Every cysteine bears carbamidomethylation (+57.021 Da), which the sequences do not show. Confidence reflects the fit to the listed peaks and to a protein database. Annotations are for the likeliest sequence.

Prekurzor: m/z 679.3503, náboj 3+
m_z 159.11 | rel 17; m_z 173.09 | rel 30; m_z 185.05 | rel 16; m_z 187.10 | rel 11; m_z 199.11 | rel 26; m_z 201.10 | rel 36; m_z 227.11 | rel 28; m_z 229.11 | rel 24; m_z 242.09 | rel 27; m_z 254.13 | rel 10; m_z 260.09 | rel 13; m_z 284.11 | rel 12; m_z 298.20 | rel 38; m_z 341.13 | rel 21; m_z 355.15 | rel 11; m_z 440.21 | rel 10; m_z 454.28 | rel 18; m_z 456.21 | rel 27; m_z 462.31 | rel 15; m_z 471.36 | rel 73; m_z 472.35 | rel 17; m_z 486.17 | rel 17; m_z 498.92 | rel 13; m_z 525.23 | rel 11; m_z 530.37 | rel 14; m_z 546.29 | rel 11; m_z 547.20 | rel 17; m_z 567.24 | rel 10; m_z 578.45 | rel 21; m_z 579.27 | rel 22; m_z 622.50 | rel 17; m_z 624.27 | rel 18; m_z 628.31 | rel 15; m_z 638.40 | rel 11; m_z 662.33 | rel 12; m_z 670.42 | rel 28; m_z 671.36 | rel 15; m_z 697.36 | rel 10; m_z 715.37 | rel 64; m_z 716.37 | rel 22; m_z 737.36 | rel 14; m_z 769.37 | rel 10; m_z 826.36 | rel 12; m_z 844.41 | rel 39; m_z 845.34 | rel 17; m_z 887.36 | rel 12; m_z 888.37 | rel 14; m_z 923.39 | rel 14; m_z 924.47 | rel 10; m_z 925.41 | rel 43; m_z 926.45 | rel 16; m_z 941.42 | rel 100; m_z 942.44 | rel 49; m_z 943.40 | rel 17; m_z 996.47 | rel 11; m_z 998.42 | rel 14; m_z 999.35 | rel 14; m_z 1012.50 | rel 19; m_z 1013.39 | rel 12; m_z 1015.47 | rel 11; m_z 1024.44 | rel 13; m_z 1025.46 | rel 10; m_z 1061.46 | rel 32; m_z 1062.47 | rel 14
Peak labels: 254.13 (y2); 355.15 (y3); 456.21 (y4); 628.31 (y6); 715.37 (y7); 844.41 (y8); 941.42 (y9); 471.36 (y9^2); 1012.50 (y10); 173.09 (b2); 260.09 (b3); 925.41 (b9); 1024.44 (b10); 697.36 (y7-18); 826.36 (y8-18); 242.09 (b3-18); 341.13 (b4-18); 454.28 (b5-18); 716.37 (y7 13C); 845.34 (y8 13C); 926.45 (b9 13C); 942.44 (y9 13C); 1013.39 (y10 13C); 1025.46 (b10 13C)
Best hit: TASVLSK(+8)DDVAPESGDTTVK(+8), probability 99%
Modifications: a heavy SILAC label on K7 and a heavy SILAC label on K20 | Molecular formula: C72[13C]12H142N18[15N]4O35 | Matched intensity: 50% | Backbone bonds with an ion: 11 of 19 | Observed mass: 2035.029 Da

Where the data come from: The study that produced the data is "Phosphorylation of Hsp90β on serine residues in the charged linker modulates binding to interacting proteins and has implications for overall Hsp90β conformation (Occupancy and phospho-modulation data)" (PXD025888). Biological source: Homo sapiens. Data acquired on Orbitrap Fusion. Fragment tolerance: 0.5 m/z.